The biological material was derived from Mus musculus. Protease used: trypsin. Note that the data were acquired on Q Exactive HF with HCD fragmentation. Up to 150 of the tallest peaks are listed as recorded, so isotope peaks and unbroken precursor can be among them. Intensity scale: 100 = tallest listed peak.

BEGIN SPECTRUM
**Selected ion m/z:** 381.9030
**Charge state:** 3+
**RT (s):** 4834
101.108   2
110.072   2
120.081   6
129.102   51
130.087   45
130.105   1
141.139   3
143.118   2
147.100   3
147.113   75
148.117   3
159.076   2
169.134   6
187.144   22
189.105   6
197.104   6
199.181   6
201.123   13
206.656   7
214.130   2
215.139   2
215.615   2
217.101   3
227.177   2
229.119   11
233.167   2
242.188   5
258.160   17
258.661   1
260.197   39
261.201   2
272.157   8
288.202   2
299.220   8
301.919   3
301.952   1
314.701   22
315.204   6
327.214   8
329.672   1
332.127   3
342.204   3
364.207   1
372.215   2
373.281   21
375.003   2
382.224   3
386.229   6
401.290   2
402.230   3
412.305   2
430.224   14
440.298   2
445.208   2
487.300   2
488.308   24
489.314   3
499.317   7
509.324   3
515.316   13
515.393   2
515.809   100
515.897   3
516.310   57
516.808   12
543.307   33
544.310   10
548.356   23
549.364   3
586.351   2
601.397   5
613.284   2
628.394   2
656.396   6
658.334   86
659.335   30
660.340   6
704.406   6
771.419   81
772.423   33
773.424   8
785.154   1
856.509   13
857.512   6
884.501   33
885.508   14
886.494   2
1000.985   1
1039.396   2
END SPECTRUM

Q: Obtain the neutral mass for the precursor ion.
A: (m/z − 1.00728) × 3 = 1142.687 Da.

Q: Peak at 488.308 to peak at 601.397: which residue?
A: Measured gap 113.089 versus residue mass 113.084: a match to leucine or isoleucine (L/I).

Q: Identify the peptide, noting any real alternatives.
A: LGRICLDILK
Estimated probability: 0.99

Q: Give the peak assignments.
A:
K immonium	101.108
y1-H2O	129.102
y1-NH3	130.087
y1-H2O 13C	130.105
a2	143.118
y1	147.113
y1 13C	148.117
y3^2	187.144
int IC-CO	189.105
int IL-CO	199.181
int LD-CO	201.123
int GR	214.130
int IC	217.101
int IL	227.177
int LD	229.119
y2-H2O	242.188
y2	260.197
y2 13C	261.201
b5^2	272.157
a3	299.220
b3	327.214
int CLD	332.127
int LDI	342.204
y3	373.281
a4	412.305
int GRIC	430.224
b4	440.298
y8^2	487.300
y4	488.308
y4 13C	489.314
a5	515.316
y9^2	515.809
y9^2 13C	516.310
y9^2 13C2	516.808
b5	543.307
b5 13C	544.310
y5	601.397
a6	628.394
b6	656.396
y6	704.406
b7	771.419
b7 13C	772.423
b7 13C2	773.424
a8	856.509
a8 13C	857.512
b8	884.501
b8 13C	885.508

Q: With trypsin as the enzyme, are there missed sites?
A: Count: 1. Location: after R3.

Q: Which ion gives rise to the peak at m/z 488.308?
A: The signal at m/z 488.308 is annotated y4: the last 4 residues (DILK), charge 1+.

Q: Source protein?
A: Ubiquitin-conjugating enzyme E2 N (Ube2n, P61089), residues 83 to 92.

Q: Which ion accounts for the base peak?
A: Ion: y9^2. m/z: 515.809. Corresponds to the last 9 residues (GRICLDILK), charge 2+.